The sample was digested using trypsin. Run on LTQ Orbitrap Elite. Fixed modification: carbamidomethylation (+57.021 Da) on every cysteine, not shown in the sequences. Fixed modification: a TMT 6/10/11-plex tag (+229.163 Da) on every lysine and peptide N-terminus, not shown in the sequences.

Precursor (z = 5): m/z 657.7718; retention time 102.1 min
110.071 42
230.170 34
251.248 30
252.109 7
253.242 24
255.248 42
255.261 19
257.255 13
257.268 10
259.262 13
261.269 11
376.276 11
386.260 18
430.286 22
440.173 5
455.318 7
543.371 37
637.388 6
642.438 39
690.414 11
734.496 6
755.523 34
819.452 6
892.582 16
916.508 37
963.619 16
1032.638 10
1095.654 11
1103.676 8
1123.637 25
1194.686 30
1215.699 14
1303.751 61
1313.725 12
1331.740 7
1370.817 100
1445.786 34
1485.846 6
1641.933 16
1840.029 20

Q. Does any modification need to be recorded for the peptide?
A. None.

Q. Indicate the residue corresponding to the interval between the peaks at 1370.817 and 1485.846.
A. The gap comes to 115.029. The residue that fits is aspartate (D), residue mass 115.027.

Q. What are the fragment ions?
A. 1370.817 y7+, 1303.751 a10+, 110.071 H immonium, 642.438 b4+, 543.371 b3+, 916.508 y5+, 230.170 tag ion, 755.523 b5+, 1445.786 b11+, 1194.686 b9+, 430.286 b2+, 1840.029 y12+, 892.582 b6+, 1641.933 y10+, 963.619 b7+, 1313.725 b10-H2O+, 690.414 y3+, 376.276 y1+, 1331.740 b10+, 455.318 internal PK, 252.109 internal HN, 819.452 y4+, 637.388 y6++, 1485.846 y8+, 440.173 internal HACA

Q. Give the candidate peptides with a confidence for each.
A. SIIVLHACAHNPTGVDPKPEQWK
Estimated probability: 99%

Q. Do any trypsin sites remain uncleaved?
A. None were missed.

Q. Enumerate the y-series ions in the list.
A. y1, y3, y4, y5, y6, y7, y8, y10 and y12.